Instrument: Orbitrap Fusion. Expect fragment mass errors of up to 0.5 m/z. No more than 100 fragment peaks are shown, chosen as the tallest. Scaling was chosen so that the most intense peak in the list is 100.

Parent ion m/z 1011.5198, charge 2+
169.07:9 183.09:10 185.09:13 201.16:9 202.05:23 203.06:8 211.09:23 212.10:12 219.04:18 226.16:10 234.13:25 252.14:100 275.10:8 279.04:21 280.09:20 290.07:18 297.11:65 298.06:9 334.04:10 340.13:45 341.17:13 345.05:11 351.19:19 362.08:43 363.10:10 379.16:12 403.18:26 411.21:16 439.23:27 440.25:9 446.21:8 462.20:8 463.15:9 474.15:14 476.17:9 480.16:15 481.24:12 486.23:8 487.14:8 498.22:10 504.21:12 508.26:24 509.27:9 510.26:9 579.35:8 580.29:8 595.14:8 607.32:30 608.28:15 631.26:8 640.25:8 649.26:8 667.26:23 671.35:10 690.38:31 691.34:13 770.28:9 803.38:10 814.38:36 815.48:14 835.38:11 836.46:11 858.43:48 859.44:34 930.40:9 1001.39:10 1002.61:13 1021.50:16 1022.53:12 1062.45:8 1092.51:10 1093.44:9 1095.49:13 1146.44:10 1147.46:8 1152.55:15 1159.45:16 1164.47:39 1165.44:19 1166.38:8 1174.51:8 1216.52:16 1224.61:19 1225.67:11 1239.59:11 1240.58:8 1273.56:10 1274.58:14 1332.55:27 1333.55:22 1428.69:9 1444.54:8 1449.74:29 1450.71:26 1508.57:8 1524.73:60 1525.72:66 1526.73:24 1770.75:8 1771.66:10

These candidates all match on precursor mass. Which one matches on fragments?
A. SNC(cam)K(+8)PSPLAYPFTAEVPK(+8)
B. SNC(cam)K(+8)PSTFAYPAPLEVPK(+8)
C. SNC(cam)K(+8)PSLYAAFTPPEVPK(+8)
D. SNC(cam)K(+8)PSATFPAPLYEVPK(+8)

SNC(cam)K(+8)PSTFAYPAPLEVPK(+8), labeled B. Ion matches (b and y): 11 for A, 22 for B, 11 for C and 14 for D.

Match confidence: near certain, 99%
Ions assigned: 252.14: y2, 1525.72: b14-NH3, 1524.73: y14, 858.43: y8, 362.08: b3, 1164.47: b10, 859.44: y8 iso1, 690.38: y6, 1332.55: b12, 234.13: y2-H2O, 1526.73: b14-NH3 iso1, 202.05: b2, 1333.55: b12 iso1, 351.19: y3, 1165.44: b10 iso1, 1021.50: y9, 480.16: b4-H2O or y4, 691.34: y6 iso1, 1002.61: precursor-H2O^2, 185.09: b2-NH3, 1022.53: y9 iso1, 1239.59: y11, 345.05: b3-NH3, 334.04: a3, 363.10: b3 iso1, 1092.51: y10, 1146.44: b10-H2O, 1001.39: b9, 498.22: b4, 930.40: b8, 595.14: b5, 1240.58: y11 iso1, 462.20: y4-H2O, 1770.75: b16